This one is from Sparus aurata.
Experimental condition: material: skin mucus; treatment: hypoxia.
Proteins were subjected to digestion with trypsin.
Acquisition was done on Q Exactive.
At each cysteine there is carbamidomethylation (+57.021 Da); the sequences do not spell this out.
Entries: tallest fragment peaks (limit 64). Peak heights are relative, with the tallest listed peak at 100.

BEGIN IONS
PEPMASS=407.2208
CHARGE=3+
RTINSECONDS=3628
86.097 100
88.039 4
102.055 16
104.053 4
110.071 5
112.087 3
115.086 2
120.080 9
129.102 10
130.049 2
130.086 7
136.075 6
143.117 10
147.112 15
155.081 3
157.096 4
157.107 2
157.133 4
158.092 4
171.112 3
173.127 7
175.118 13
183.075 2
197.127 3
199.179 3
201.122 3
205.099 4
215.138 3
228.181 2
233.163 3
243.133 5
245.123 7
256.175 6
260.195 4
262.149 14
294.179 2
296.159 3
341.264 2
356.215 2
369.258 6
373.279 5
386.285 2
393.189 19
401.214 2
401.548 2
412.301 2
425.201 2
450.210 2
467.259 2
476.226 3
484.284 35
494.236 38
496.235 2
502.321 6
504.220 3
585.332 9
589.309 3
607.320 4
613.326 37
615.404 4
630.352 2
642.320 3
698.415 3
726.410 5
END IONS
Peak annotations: 175.118 y1; 262.149 y2; 393.189 y3; 494.236 y4; 607.320 y5; 256.175 b2; 369.258 b3; 484.284 b4; 613.326 b5; 726.410 b6; 157.107 y1-H2O; 158.092 y1-NH3; 245.123 y2-NH3; 476.226 y4-H2O; 589.309 y5-H2O; 120.080 b2-NH3++; 467.259 b4-NH3; 228.181 a2; 341.264 a3; 585.332 a5; 698.415 a6; 401.214 parent-H2O+++; 197.127 LT-H2O internal; 215.138 LT internal; 243.133 EL internal; 86.097 imm L/I; 88.039 imm D; 102.055 imm E; 104.053 imm M; 112.087 imm R-NH3; 401.548 parent-H2O+++ M+1
Interpretation: RVLDELTMSR 99%
Calculated mass: 1218.6391 Da | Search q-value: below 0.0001 | Protein's organism: Sparus aurata | Precursor neutral mass: 1218.641 Da